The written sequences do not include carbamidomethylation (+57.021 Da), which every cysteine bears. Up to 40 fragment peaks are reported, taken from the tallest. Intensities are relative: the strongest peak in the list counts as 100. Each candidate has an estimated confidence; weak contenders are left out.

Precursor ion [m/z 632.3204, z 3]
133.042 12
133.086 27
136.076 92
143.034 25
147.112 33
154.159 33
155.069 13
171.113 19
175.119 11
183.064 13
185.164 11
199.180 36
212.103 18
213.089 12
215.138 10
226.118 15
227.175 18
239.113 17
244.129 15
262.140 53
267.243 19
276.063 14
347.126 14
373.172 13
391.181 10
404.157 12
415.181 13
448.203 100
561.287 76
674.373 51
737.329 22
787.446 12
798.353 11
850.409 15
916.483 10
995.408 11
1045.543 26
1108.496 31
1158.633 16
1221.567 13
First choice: LGYCDKIEEIIIGEDK
Estimated confidence: 0.99
Mods: only the fixed ones
Formula: C83H135N19O29S
Calculated monoisotopic mass: 1893.9394 Da
Precursor error: -0.0 ppm
Explained intensity: 73%
Bond coverage: 11 of 15
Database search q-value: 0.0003
Taxon: Plasmodium falciparum
Measured neutral mass: 1893.939 Da
Ions assigned:
133.042 12 C(cam) immonium
133.086 27 ?
136.076 92 Y immonium
143.034 25 ?
147.112 33 y1
154.159 33 ?
155.069 13 ?
171.113 19 b2
175.119 11 ?
183.064 13 ?
185.164 11 ?
199.180 36 internal II-28
212.103 18 ?
213.089 12 ?
215.138 10 ?
226.118 15 ?
227.175 18 internal II
239.113 17 ?
244.129 15 y2-18
262.140 53 y2
267.243 19 ?
276.063 14 internal CD
347.126 14 ?
373.172 13 y3-18
391.181 10 y3
404.157 12 internal CDK
415.181 13 internal IGED
448.203 100 y4
561.287 76 y5
674.373 51 y6
737.329 22 b6
787.446 12 y7
798.353 11 ?
850.409 15 b7
916.483 10 y8
995.408 11 ?
1045.543 26 y9
1108.496 31 b9
1158.633 16 y10
1221.567 13 b10

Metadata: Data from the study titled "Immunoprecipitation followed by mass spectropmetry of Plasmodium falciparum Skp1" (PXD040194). The sample is from Plasmodium falciparum 3D7. Peptides were generated by digestion with trypsin. Instrument: Q Exactive HF; fragmentation: HCD.